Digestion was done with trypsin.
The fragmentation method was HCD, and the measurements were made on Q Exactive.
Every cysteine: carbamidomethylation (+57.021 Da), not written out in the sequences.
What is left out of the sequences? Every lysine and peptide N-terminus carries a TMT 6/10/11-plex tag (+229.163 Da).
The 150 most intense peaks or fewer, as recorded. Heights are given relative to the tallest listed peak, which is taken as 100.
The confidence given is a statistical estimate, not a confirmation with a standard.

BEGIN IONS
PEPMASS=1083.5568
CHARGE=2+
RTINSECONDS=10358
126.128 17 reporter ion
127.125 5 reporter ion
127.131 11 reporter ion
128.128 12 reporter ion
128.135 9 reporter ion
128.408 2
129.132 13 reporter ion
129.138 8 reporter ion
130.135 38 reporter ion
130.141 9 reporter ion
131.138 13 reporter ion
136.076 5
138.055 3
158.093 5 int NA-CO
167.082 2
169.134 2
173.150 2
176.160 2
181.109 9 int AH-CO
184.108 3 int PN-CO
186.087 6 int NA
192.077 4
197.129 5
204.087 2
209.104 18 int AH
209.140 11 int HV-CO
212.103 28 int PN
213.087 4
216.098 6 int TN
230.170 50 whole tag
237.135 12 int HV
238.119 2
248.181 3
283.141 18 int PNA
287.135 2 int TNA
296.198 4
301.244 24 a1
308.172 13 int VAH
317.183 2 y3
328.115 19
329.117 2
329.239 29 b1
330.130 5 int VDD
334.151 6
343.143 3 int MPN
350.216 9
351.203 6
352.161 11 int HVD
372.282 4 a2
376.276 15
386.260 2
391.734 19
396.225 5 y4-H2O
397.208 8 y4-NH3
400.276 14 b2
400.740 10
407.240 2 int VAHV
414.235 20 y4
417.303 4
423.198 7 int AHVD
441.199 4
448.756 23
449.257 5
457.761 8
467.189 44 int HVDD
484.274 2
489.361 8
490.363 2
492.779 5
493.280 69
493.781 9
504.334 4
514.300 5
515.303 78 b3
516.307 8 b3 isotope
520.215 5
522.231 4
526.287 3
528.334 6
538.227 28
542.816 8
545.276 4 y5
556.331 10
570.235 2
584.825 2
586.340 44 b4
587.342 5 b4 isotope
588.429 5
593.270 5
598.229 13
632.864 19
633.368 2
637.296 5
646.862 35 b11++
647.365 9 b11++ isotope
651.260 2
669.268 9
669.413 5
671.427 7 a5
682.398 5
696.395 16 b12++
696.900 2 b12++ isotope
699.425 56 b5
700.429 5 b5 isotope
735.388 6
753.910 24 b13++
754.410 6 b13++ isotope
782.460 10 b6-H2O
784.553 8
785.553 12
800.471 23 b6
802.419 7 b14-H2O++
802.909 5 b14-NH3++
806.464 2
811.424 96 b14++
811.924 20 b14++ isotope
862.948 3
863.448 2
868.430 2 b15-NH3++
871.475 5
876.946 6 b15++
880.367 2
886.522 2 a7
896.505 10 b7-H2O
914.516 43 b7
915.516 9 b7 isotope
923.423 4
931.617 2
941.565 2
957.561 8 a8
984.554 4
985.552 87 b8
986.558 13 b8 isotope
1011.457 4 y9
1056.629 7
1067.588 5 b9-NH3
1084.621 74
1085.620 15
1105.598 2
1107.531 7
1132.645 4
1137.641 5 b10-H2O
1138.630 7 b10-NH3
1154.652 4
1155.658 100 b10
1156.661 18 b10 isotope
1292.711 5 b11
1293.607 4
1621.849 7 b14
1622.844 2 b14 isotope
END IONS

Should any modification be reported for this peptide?
The answer is no.

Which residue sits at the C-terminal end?
It is leucine or isoleucine (L/I).

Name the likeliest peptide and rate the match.
VADALTNAVAHVDDMPNAL - 99%

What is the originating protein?
Hemoglobin subunit alpha (HBA1, P69905), residues 63 to 81.